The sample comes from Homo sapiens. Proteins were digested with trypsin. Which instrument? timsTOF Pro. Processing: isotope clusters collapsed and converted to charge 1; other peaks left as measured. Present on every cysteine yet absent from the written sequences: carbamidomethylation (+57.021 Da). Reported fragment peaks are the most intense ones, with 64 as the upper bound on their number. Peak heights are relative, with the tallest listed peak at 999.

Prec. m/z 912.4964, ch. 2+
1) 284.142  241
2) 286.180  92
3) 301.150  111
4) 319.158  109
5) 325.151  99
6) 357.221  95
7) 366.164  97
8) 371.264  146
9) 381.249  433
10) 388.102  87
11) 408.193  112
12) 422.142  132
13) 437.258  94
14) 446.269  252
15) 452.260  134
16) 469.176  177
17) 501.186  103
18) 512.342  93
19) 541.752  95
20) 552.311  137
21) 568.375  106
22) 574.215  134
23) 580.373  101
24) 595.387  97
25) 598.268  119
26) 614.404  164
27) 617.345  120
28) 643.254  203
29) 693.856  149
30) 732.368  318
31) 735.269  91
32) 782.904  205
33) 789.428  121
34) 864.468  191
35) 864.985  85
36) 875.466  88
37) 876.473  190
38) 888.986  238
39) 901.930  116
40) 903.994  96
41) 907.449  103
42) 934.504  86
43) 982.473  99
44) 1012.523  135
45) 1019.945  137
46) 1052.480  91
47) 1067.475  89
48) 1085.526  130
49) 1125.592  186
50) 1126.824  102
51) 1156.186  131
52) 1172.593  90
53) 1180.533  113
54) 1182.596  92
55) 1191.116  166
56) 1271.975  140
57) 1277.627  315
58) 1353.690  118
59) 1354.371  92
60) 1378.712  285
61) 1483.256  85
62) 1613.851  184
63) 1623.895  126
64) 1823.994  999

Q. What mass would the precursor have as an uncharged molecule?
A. Taking the proton mass 1.00728 off the m/z and then multiplying by 2 gives 1822.978 Da.

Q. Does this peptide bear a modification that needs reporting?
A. No, none to report.

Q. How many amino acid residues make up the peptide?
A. Length: 15 residues.

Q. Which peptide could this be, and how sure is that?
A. PLVQNFLHSVNEWLK
ID confidence: 0.99

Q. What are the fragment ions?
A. y3 at 446.269, b5 at 552.311, y11^2 at 693.856, b13^2 at 782.904, y7 at 875.466, precursor-17^2 at 903.994, y8 at 1012.523, y9 at 1125.592, b12 at 1378.712, y13 at 1613.851

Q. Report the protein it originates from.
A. Sulfhydryl oxidase 1 (QSOX1, O00391), residues 345 to 359.

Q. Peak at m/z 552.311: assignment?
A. m/z 552.311 is labelled b5, which refers to the first 5 residues (PLVQN), charge 1+.

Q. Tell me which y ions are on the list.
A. y3, y7, y8, y9, y11 and y13.

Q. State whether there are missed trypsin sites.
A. Zero missed sites.